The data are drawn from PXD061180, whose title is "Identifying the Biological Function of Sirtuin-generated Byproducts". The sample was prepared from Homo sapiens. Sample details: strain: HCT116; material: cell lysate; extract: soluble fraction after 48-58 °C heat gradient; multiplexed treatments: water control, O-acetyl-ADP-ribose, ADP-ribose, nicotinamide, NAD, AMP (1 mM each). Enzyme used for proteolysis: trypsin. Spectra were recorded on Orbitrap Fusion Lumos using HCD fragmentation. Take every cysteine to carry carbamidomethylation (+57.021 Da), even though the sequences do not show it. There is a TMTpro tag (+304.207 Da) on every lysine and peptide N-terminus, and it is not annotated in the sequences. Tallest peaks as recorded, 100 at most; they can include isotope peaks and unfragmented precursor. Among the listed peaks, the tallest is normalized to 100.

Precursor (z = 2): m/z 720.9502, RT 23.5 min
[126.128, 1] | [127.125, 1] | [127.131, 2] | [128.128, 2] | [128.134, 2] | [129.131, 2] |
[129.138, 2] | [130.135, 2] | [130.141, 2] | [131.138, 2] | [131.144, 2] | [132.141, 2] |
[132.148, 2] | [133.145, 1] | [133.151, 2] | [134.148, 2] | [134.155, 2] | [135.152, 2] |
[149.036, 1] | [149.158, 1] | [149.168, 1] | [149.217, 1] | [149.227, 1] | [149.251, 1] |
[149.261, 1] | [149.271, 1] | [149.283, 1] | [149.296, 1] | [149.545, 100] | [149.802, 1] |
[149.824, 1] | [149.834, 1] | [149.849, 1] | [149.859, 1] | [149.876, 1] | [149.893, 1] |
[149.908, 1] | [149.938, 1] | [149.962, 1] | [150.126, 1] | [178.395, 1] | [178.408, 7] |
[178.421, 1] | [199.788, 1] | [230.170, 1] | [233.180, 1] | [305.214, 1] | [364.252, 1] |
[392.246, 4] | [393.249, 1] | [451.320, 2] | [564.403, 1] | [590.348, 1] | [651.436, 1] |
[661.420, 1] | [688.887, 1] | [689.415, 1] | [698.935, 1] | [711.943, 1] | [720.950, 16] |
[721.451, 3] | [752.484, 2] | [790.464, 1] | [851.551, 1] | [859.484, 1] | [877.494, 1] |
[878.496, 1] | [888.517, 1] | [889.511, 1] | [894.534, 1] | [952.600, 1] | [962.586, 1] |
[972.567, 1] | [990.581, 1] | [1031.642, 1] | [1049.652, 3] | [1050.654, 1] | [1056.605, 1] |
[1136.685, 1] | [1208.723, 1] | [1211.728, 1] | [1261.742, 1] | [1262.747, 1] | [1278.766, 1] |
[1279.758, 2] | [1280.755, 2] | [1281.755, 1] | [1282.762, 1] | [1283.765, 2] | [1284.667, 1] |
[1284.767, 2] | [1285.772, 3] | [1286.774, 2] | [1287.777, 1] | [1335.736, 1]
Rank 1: SPTVTSIK 0.90
Chemical formula: C52[13C]14H115N11[15N]4O19; Error: +1.0 ppm; Cleavages seen: 7 of 7; Observed mass: 1439.886 Da; Peptide ends: one end was not made by the enzyme
Ion assignments: 720.950 = precursor 2+, 392.246 = b1, 1049.652 = y7, 721.451 = precursor 2+ isotope, 451.320 = y1, 131.138 = reporter, 129.131 = reporter, 752.484 = y4, 127.131 = reporter, 135.152 = reporter, 129.138 = reporter, 132.148 = reporter, 128.134 = reporter, 130.141 = reporter, 131.144 = reporter, 128.128 = reporter, 134.155 = reporter, 134.148 = reporter, 133.151 = reporter, 132.141 = reporter, 130.135 = reporter, 133.145 = reporter, 126.128 = reporter, 127.125 = reporter, 651.436 = y3, 689.415 = b4, 877.494 = b6, 990.581 = b7, 564.403 = y2, 305.214 = whole tag, 590.348 = b3, 790.464 = b5, 972.567 = b7-H2O, 1050.654 = y7 isotope, 364.252 = a1, 851.551 = y5, 711.943 = precursor-H2O 2+, 859.484 = b6-H2O, 1031.642 = y7-H2O, 393.249 = b1 isotope, 962.586 = a7, 661.420 = a4, 952.600 = y6, 878.496 = b6 isotope